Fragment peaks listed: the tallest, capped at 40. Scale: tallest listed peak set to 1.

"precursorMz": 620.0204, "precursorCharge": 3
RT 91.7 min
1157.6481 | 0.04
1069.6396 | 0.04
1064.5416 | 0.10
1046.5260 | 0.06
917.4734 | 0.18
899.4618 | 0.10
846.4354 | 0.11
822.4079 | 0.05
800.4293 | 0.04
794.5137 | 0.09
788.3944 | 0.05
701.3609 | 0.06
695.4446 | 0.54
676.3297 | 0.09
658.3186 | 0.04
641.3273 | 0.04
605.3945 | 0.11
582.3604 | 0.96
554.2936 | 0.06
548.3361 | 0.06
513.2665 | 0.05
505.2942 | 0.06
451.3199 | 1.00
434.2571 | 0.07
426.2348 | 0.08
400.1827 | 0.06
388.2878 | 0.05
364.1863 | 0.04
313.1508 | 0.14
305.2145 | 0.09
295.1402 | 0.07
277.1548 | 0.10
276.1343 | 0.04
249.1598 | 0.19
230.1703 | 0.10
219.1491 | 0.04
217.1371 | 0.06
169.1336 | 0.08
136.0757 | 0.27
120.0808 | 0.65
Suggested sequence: LYSPSQIGAFVLMK(tmtpro) (confidence 0.99)
Mods: a TMTpro tag on K14
Calculated mass: 1857.0395 Da
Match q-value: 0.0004
Source protein: Stress-70 protein, mitochondrial (Hspa9, P48721)
Location: 160-173
Neutral mass: 1857.039 Da
Residues the ladder does not order: L1-Y2, P4-Q6
Explained peaks: y1 +K(tmtpro) = 451.32, y2 +M = 582.36, y3 +L = 695.44, y4 +V = 794.51, y7 +GAF = 1069.64, b2 +LY = 277.15, b3 +S = 364.19, b6 +PSQ = 676.33, b8 +IG = 846.44, b9 +A = 917.47, b10 +F = 1064.54, b6-H2O = 658.32, b9-H2O = 899.46, b10-H2O = 1046.53, a2 = 249.16, int(GAF) = 276.13, int(PSQ-H2O) = 295.14, int(PSQ) = 313.15, int(SPSQ) = 400.18, int(PSQI) = 426.23, int(PSQIGA) = 554.29, immonium F = 120.08, immonium Y = 136.08, tag ion = 305.21

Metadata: Organism(s): Rattus norvegicus. Experimental condition: material: hippocampus; time: young adult (8 weeks old at start); tmt mix: ethanol gavage and water gavage rats; fraction: 17. Enzymatic digestion was performed using trypsin. Run on Q Exactive HF.